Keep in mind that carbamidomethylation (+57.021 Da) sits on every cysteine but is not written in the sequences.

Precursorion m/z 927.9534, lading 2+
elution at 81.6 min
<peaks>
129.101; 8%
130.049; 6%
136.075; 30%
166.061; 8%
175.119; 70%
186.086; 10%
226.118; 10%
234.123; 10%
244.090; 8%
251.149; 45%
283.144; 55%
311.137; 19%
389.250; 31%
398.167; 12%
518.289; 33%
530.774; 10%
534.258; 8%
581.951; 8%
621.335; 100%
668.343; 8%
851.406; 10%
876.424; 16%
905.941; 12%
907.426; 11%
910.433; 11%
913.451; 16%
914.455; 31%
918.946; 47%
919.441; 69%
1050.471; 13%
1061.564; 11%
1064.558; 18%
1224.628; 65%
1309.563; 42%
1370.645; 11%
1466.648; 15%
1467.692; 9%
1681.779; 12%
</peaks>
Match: FYSSEPNNLREELTR 0.90
PTMs: none; Formula: C80H123N23O28; Theoretical neutral mass: 1853.8908 Da; Precursor mass error: +0.8 ppm; Cleavages seen: 6 of 14
Peaks accounted for:
  175.119 y1+
  389.250 y3+
  518.289 y4+
  621.335 y10++
  311.137 b2+
  398.167 b3+
  1466.648 b12+
  1224.628 y10-NH3+
  283.144 a2+
  918.946 p-H2O++
  919.441 p-NH3++
  136.075 imm(Y)

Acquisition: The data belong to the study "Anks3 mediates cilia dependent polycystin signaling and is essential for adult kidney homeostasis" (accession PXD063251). The sample was prepared from Mus musculus. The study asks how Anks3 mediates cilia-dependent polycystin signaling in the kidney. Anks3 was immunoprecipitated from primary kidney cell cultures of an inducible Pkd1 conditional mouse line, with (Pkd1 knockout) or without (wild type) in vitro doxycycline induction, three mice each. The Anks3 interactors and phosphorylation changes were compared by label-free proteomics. The sample: strain: Pkd1 flox/flox; Pax8rtTA; TetOCre; material: primary kidney cell culture; extract: anti-Anks3 immunoprecipitate, 75 kDa gel band. The proteins had been digested by trypsin. The mass spectrometer used for acquisition was Q Exactive Plus.